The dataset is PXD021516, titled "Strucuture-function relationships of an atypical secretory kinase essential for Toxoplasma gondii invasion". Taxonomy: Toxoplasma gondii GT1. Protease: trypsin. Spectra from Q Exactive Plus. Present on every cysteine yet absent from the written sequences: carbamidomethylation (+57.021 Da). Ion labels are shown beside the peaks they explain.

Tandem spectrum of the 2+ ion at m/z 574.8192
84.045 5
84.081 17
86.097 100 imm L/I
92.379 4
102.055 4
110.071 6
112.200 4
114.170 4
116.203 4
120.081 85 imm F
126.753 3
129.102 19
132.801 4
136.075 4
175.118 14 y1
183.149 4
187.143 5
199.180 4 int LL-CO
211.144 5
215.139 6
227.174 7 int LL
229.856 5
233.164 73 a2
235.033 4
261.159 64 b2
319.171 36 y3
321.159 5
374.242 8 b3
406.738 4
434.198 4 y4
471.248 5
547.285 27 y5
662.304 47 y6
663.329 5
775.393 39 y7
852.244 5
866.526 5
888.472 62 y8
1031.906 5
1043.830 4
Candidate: LFLLDLDGSR [99%]
Error: +0.1 ppm
Matched intensity: 80%
Bond coverage: 7 of 9
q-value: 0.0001
Taxon: Toxoplasma gondii